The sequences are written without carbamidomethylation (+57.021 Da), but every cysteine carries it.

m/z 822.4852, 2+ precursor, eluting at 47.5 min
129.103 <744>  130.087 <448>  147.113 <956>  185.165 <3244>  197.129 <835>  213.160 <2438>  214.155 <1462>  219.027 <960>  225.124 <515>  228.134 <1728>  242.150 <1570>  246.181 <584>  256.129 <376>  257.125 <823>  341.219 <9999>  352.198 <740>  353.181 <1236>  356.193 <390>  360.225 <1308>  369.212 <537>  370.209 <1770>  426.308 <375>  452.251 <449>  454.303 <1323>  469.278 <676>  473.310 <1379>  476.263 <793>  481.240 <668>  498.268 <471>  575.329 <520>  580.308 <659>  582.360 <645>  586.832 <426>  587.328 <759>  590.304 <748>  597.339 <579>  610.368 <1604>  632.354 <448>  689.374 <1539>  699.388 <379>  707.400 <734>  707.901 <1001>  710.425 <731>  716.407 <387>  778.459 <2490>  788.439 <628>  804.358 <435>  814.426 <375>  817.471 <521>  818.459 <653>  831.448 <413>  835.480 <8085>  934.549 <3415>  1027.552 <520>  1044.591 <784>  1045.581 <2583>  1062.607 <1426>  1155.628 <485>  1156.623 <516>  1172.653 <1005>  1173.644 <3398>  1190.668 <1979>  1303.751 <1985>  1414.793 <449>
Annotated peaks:
y1 +K	147.113
y2 +V	246.181
y3 +N	360.225
y4 +L	473.310
y5 +H	610.368
y7 +PA	778.459
y8 +G	835.480
y9 +V	934.549
y10 +Q	1062.607
y11 +Q	1190.668
y12 +I	1303.751
y13++ +Q	716.407
b2 +IV	213.160
b3 +Q	341.219
b4 +I	454.303
b5 +Q	582.360
b6 +Q	710.425
y1-H2O	129.103
y1-NH3	130.087
y8-NH3	818.459
y10-NH3	1045.581
y11-NH3	1173.644
y11-NH3++	587.328
y13-NH3	1414.793
y13-NH3++	707.901
a2	185.165
a4	426.308
int(QI-CO)	214.155
int(VQ)	228.134
int(QI)	242.150
int(QQ)	257.125
int(QQV)	356.193
int(QIQ)	370.209
int(VQIQ)	469.278
int(QIQQ)	498.268
int(PAHLNV)	632.354
Match: IVQIQQVGPAHLNVK (0.99)
Molecular formula: C74H126N22O20 | Monoisotopic mass: 1642.9519 Da | Intensity explained: 78% | Neutral mass: 1642.956 Da | Order not shown by the fragments: I1-V2, P9-A10

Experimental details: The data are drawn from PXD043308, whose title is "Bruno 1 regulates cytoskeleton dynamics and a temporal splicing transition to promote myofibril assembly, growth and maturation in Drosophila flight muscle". Origin (species): Drosophila melanogaster. Conditions of this sample: material: flight muscle. The digestion used trypsin. Acquisition details: instrument Q Exactive HF, fragmentation HCD.